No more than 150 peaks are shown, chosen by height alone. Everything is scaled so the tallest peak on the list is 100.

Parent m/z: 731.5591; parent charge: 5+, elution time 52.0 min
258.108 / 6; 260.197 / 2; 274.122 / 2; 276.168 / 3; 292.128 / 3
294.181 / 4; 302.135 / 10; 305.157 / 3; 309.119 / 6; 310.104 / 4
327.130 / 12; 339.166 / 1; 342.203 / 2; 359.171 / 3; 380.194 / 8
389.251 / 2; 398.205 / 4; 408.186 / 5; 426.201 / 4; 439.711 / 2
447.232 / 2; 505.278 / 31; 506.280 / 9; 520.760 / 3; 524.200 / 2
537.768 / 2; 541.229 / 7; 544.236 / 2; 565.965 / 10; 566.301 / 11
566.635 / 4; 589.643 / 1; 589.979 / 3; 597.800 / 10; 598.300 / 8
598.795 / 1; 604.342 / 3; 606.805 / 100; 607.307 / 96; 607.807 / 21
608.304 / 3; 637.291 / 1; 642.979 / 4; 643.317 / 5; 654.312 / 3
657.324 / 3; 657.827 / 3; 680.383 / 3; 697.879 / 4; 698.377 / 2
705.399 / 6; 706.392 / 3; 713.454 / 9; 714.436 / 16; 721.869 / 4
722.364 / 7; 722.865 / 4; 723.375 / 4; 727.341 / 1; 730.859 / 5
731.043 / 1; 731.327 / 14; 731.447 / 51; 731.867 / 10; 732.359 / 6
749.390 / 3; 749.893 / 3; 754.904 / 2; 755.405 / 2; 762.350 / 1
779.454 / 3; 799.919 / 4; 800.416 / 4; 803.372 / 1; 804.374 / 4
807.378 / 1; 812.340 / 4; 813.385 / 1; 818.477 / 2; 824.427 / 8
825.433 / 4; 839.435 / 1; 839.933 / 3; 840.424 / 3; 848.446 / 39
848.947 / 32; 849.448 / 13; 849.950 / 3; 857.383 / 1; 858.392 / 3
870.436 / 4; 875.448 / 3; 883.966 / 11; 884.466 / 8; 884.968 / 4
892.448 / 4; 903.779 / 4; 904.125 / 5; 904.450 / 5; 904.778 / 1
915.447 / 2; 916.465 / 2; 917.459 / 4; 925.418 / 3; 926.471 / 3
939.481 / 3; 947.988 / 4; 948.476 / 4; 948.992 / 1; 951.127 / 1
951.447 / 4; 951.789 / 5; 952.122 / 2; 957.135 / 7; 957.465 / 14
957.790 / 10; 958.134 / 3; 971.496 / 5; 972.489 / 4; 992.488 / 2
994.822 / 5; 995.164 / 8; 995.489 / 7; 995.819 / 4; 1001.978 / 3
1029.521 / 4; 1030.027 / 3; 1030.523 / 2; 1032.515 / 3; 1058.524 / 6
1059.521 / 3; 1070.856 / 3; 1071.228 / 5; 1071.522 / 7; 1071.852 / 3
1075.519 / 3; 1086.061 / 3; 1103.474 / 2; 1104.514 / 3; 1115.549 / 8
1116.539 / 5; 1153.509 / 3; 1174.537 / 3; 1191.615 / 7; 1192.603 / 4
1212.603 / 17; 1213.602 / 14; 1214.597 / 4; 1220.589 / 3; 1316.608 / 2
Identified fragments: b2 at 258.108; y2 at 294.181; int. SVD at 302.135; b3-18 at 327.130; int. DLL at 342.203; int. PNF at 359.171; int. HEL at 380.194; int. QAPT at 398.205; b4-18 at 426.201; y4 at 505.278; y4 isotope at 506.280; b5-18 at 541.229; y15(3+) at 565.965; y15(3+) isotope at 566.301; y15(3+) 2nd isotope at 566.635; y16(3+) at 589.643; y16(3+) isotope at 589.979; y5 at 604.342; b6-18 at 654.312; y6 at 705.399; y13(2+) at 749.390; y13(2+) isotope at 749.893; y14(2+) at 799.919; y14(2+) isotope at 800.416; y7 at 818.477; y15-18(2+) at 839.435; y15-17(2+) at 839.933; y15(2+) at 848.446; y15(2+) isotope at 848.947; y15(2+) 2nd isotope at 849.448; y15(2+) 3rd isotope at 849.950; y16-17(2+) at 875.448; y16(2+) at 883.966; y16(2+) isotope at 884.466; y16(2+) 2nd isotope at 884.968; y24(3+) at 903.779; y17-17(2+) at 939.481; y17(2+) at 947.988; y25(3+) at 957.135; y25(3+) isotope at 957.465; y26(3+) at 994.822; y26(3+) isotope at 995.164; y18(2+) at 1029.521; y18(2+) isotope at 1030.027; y18(2+) 2nd isotope at 1030.523; y27(3+) at 1032.515; y28(3+) at 1070.856; y19(2+) at 1086.061
Plausible peptides:
#1 EQSVDLLC(cam)TGNHELYQAPTADREHAITVPNFK | high, 99%
PTMs: carbamidomethylation on C8 | Theoretical neutral mass: 3652.7580 Da | Precursor error: +0.3 ppm | Bond coverage: 18 of 31 | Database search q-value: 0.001 | Measured neutral mass: 3652.759 Da

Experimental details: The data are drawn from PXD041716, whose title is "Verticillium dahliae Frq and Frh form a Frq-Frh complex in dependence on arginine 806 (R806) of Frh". Origin (species): Verticillium dahliae JR2. Conditions of this sample: strain: JR2; material: mycelium; medium: simulated xylem medium (liquid); time: 2 days. Cleaved with trypsin. Tandem mass spectra were obtained on Q Exactive HF by means of HCD fragmentation.